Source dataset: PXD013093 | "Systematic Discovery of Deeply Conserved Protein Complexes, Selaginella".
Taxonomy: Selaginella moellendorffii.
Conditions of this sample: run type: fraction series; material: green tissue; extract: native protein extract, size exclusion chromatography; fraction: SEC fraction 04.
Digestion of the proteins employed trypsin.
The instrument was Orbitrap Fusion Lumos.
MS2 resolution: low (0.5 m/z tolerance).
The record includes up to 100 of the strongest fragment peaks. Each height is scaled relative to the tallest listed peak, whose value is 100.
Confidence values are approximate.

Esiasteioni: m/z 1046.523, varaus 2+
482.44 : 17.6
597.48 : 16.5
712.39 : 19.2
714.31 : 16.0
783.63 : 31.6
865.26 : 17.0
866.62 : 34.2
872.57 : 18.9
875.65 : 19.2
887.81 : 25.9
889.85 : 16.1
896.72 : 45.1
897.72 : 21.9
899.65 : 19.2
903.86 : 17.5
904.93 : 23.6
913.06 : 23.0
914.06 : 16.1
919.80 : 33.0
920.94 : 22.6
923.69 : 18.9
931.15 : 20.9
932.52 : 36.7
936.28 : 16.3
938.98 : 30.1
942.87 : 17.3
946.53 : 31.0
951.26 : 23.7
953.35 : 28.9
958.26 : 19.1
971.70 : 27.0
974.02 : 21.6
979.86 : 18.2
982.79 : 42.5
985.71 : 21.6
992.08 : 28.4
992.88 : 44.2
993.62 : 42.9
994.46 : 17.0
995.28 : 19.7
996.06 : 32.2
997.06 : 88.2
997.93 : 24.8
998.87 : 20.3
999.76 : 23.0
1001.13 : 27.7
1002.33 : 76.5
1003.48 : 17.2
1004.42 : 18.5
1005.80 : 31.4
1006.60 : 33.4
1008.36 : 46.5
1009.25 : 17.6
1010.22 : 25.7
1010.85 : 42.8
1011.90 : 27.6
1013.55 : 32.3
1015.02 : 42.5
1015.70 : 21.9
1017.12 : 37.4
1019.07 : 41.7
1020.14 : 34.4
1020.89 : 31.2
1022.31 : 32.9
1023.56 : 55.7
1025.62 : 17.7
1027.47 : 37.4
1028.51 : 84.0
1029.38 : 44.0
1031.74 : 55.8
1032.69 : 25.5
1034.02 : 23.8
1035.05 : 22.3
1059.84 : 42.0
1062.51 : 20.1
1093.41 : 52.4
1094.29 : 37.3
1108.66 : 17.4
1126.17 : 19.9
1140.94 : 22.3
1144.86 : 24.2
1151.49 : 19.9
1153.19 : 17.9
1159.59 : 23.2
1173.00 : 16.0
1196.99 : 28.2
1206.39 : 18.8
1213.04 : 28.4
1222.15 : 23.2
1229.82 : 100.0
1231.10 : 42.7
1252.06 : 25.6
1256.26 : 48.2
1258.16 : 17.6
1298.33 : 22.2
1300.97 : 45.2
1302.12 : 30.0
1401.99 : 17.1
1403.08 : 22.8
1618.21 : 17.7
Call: VEFVSETAGLYLADDGHLR (confidence 90%)
PTMs: none
Chemical formula: C93H142N24O31
Precursor neutral mass: 2091.031 Da
Order not shown by the fragments: V1-V4, S5-E6, G16-R19
Annotation: y4+ 482.44, y5+ 597.48, y6+ 712.39, y7+ 783.63, y8+ 896.72, y8+ isotope 897.72, b10-H2O+ 1015.70, y9+ 1059.84, y10+ 1173.00, b11+ 1196.99, y11+ 1229.82, y12+ 1300.97, y12+ isotope 1302.12, y13+ 1401.99, y15+ 1618.21